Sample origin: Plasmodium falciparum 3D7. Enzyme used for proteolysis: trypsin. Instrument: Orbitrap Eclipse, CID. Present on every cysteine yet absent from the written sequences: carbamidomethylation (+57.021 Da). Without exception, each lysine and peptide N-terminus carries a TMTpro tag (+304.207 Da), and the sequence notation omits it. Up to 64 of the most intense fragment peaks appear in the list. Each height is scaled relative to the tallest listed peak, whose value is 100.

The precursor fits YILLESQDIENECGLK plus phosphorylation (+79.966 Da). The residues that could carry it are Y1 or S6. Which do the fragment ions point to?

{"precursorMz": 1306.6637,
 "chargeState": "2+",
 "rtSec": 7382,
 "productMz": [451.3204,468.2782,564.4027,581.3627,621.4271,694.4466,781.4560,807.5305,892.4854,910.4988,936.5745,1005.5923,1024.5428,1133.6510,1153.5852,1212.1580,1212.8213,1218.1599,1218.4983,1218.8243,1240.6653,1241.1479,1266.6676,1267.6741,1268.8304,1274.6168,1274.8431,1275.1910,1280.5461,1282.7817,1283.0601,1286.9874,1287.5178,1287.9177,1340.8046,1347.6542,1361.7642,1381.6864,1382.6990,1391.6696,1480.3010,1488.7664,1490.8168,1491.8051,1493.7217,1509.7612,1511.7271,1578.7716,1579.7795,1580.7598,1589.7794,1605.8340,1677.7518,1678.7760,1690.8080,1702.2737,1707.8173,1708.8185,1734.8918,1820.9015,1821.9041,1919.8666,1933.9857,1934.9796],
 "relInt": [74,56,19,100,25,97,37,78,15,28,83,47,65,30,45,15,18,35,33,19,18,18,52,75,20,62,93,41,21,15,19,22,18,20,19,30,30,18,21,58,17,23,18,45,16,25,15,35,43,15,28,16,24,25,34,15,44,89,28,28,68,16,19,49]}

S6, not Y1, is consistent with b2 at 581.3627, b3 at 694.4466 and b5 at 936.5745. The site turns out to be S6: YILLES[+79.9663]QDIENECGLK.

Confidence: 99%
Matched peaks: 581.3627 [b2]; 694.4466 [b3]; 1708.8185 [y12-H3PO4 iso1]; 936.5745 [b5]; 807.5305 [b4]; 1267.6741 [y8 iso1]; 451.3204 [y1]; 1024.5428 [y6]; 468.2782 [b1]; 1266.6676 [y8]; 1005.5923 [b6-H3PO4]; 1153.5852 [y7]; 1707.8173 [y12-H3PO4]; 1579.7795 [y11-H3PO4 iso1]; 781.4560 [y4]; 1578.7716 [y11-H3PO4]; 1133.6510 [b7-H3PO4]; 1361.7642 [b9-H3PO4]; 1820.9015 [y13-H3PO4]; 910.4988 [y5]; 621.4271 [y3]; 1509.7612 [y10]; 1382.6990 [y9 iso1]; 564.4027 [y2]; 1933.9857 [y14-H3PO4]; 1490.8168 [b10-H3PO4]; 1381.6864 [y9]; 892.4854 [y5-H2O]